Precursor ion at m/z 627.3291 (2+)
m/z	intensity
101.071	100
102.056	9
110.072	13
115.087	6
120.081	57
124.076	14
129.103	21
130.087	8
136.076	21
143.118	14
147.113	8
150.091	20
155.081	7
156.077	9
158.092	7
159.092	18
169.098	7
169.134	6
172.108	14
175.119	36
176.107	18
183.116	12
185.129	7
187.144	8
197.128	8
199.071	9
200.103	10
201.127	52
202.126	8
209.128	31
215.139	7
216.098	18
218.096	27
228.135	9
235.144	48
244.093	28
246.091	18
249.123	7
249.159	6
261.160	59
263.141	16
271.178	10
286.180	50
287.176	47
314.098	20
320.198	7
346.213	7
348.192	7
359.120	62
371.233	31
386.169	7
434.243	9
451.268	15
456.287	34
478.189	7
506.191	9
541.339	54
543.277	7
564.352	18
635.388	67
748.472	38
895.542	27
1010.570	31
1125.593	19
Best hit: [Carbamidomethyl]-ADDFIALYLR
Estimated confidence: highly likely, 85%
Also possible: something else - less likely, 15%
PTMs: carbamidomethylation on the N-terminus; Calculated mass: 1252.6452 Da; Explained intensity: 47%; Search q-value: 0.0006; Precursor neutral mass: 1252.644 Da
Ion assignments:
* 101.07 = a1
* 635.39 = y5
* 359.12 = b3
* 261.16 = internal FI
* 120.08 = F immonium
* 748.47 = y6
* 175.12 = y1
* 1010.57 = y8
* 244.09 = b2
* 895.54 = y7
* 136.08 = Y immonium
* 1125.59 = y9
* 216.10 = a2
* 564.35 = y4
* 451.27 = y3
* 271.18 = y2-NH3
* 506.19 = b4
* 434.24 = y3-NH3
* 158.09 = y1-NH3
* 348.19 = internal ALY
* 185.13 = internal IA

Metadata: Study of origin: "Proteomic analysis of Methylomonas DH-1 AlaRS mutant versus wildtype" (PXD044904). Sample: Methylomonas sp. Proteolytic enzyme: trypsin. Fragmentation: HCD; instrument: Q Exactive Plus.